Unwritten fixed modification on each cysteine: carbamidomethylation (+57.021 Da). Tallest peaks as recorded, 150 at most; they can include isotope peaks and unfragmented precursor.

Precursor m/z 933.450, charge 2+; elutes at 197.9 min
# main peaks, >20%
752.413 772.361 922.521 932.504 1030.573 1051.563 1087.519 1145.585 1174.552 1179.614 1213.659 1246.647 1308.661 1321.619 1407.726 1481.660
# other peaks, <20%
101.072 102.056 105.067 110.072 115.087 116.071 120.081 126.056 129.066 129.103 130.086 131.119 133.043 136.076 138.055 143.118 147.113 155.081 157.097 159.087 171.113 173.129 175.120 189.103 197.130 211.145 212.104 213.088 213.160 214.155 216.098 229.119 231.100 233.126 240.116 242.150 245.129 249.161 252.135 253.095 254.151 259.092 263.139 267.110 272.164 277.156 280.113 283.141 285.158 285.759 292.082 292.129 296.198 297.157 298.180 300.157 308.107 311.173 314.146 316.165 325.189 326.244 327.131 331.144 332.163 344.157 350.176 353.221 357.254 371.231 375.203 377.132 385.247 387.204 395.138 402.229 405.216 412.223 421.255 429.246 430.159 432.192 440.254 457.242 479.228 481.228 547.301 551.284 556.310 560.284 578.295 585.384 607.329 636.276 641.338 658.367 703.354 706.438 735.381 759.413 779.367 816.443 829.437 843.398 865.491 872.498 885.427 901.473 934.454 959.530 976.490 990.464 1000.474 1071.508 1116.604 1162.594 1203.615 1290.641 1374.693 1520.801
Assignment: ASLICFSPFAPQGDAER
How sure: 0.99
PTMs: only the fixed ones
Molecular formula: C82H124N22O26S
Theoretical neutral mass: 1864.8778 Da
Backbone bonds with an ion: 10 of 16
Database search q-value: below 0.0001
Measured neutral mass: 1864.885 Da
Annotation:
* 101.07 = imm. Q
* 102.06 = imm. E
* 120.08 = imm. F
* 133.04 = imm. C(cam)
* 175.12 = y_1
* 254.15 = b_3-18
* 272.16 = b_3
* 283.14 = int. PQG
* 297.16 = int. APQ
* 316.17 = int. PFA
* 332.16 = int. FSP
* 357.25 = a_4
* 375.20 = y_3
* 377.13 = int. CFS-18
* 385.25 = b_4
* 387.20 = int. LIC
* 395.14 = int. CFS
* 479.23 = int. FSPF
* 772.36 = y_7
* 843.40 = y_8
* 990.46 = y_9
* 1087.52 = y_10
* 1174.55 = y_11
* 1321.62 = y_12
* 1481.66 = y_13
Likely co-fragmented peptide: SQQIVEQEGLPSFFVR (2+), giving b_2 216.10, b_3 344.16, y_3 421.26, b_4 457.24, b_5 556.31, y_6 752.41, y_7 865.49, y_8 922.52, y_9 1051.56, y_10 1179.61, y_11 1308.66, y_12 1407.73

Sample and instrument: Species in the dataset: Homo sapiens and Toxoplasma gondii RH. Experimental condition: strain: RH AP2XII-1 mAID / AP2XI-2 mAID; material: infected human foreskin fibroblast cells; genotype: AP2XII-1 and AP2XI-2 conditional double knockdown (auxin-inducible degron); treatment: indole-3-acetic acid (AP2 depletion); time: 48 h; medium: DMEM with 10% fetal bovine serum. Proteins were digested with trypsin. The instrument used was Q Exactive HF.